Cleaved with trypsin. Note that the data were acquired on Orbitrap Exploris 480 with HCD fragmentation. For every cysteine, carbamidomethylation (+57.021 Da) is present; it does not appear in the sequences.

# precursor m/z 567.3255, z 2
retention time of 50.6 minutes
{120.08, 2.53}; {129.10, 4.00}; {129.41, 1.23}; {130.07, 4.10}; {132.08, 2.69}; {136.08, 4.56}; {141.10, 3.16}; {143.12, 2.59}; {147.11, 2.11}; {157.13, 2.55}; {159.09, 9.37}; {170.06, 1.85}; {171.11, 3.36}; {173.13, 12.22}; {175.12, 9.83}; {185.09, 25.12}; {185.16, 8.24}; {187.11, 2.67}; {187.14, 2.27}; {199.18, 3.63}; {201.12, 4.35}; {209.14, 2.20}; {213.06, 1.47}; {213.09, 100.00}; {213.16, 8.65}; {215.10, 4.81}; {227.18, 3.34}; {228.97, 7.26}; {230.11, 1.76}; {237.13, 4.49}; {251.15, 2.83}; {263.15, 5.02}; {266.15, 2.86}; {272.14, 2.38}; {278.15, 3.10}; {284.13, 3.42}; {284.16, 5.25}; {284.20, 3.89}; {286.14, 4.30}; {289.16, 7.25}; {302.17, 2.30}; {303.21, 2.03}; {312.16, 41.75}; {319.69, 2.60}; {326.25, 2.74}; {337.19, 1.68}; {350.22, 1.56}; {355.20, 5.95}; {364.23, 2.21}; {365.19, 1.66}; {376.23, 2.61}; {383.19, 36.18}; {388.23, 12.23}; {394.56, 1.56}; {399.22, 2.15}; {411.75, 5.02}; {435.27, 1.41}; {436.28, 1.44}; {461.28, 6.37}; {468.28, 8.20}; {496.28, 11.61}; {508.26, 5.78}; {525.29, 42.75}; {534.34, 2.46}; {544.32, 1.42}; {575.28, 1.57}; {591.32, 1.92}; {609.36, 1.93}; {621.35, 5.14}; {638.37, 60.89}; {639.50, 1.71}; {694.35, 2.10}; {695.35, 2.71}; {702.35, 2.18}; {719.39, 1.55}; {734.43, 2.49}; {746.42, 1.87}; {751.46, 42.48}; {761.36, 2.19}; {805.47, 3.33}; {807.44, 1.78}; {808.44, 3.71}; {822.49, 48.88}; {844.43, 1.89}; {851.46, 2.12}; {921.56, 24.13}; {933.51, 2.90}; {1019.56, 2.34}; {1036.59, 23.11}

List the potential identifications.
PDVAIIHVNR (high)

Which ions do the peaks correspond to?
ion	m/z
internal VA-CO	143.12
internal VA	171.11
y1	175.12
a2	185.09
internal DV-CO	187.11
internal II-CO	199.18
internal HV-CO	209.14
b2	213.09
internal DV	215.10
internal II	227.18
internal HV	237.13
internal IH	251.15
y2-NH3	272.14
a3	284.16
internal VAI	284.20
internal DVA	286.14
y2	289.16
b3	312.16
y5^2	319.69
a4	355.20
internal IIH	364.23
b4-H2O	365.19
y6^2	376.23
b4	383.19
y3	388.23
internal DVAI	399.22
y7^2	411.75
internal AIIH	435.27
y8^2	461.28
a5	468.28
b5	496.28
y4-NH3	508.26
y4	525.29
b6	609.36
y5-NH3	621.35
y5	638.37
y6-NH3	734.43
b7	746.42
y6	751.46
y7-NH3	805.47
y7	822.49
y8	921.56
y9-NH3	1019.56
y9	1036.59

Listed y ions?
y1, y2, y3, y4, y5, y6, y7, y8 and y9.

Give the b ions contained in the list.
b2, b3, b4, b5, b6 and b7.

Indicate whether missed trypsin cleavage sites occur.
Zero.

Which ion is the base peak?
The peak at m/z 213.09 comes from b2, that is, the first 2 residues (PD), charge 1+.